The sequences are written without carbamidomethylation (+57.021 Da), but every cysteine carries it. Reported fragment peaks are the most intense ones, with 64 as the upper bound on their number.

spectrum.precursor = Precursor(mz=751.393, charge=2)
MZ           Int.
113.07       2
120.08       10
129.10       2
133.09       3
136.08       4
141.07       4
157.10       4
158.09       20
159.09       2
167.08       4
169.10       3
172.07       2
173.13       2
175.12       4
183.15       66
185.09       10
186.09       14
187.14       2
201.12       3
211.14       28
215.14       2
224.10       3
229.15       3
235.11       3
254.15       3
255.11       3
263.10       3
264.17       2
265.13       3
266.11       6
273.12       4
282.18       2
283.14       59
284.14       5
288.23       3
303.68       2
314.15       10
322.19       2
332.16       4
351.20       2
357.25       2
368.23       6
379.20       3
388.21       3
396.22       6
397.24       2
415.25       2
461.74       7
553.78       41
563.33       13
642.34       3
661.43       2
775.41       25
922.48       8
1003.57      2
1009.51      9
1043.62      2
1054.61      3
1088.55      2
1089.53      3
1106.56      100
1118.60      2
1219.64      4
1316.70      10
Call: NAPIPSFPDQLFR
Match confidence: 0.99
Close rivals: none in contention
Modified residues: none
Monoisotopic mass: 1500.7725 Da
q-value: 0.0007
Peptide ends: one end was not made by the enzyme
Order not shown by the fragments: N1-A2, P8-D9, Q10-L11
Peak identities: 175.12 = y1 +R, 322.19 = y2 +F, 563.33 = y4 +QL, 775.41 = y6 +PD, 388.21 = y6^2, 922.48 = y7 +F, 461.74 = y7^2, 1009.51 = y8 +S, 1106.56 = y9 +P, 553.78 = y9^2, 1219.64 = y10 +I, 1316.70 = y11 +P, 186.09 = b2 +NA, 283.14 = b3 +P, 396.22 = b4 +I, 1088.55 = y9-H2O, 1089.53 = y9-NH3, 265.13 = b3-H2O, 266.11 = b3-NH3, 379.20 = b4-NH3, 158.09 = a2, 368.23 = a4, 157.10 = int. PS-CO, 167.08 = int. PS-H2O, 169.10 = int. AP, 183.15 = int. PI-CO, 185.09 = int. PS, 211.14 = int. PI, 235.11 = int. SF, 282.18 = int. API, 314.15 = int. PSF-H2O, 332.16 = int. PSF, 120.08 = immonium F

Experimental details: Organism: Arabidopsis thaliana. Recorded for this sample: material: anthers; time: flower stage 12-15; genotype: QQS overexpression (35S:QQS-Flag); extract: anti-FLAG immunoprecipitation. Peptides were generated by digestion with trypsin. Run on LTQ, fragmented with HCD.